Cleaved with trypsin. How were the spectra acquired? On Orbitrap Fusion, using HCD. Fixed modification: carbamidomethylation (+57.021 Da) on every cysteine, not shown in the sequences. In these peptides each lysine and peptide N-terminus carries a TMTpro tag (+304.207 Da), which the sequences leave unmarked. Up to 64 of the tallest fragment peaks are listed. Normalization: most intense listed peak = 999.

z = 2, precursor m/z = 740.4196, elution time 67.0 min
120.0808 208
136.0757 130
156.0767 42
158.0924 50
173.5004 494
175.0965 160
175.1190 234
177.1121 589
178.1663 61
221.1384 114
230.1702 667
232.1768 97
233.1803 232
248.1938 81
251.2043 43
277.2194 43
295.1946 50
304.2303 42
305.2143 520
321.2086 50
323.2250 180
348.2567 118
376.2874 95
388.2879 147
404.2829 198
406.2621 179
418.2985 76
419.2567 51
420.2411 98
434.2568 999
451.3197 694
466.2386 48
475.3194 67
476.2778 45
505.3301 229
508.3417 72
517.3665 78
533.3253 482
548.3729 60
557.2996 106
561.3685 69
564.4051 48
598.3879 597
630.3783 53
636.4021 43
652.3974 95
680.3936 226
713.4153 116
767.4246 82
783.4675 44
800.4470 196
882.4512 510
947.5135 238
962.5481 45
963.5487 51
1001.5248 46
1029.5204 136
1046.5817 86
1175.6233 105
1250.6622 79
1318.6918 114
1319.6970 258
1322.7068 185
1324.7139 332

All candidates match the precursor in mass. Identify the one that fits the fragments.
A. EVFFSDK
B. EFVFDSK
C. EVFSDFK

Option: C; peptide: EVFSDFK.

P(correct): 0.99
Matched peaks:
120.0808	immonium F
305.2143	cleaved tag
406.2621	a1
434.2568	b1
451.3197	y1
505.3301	a2
533.3253	b2
598.3879	y2
652.3974	a3
680.3936	b3
713.4153	y3
767.4246	b4
800.4470	y4
882.4512	b5
947.5135	y5
1001.5248	a6
1029.5204	b6
1046.5817	y6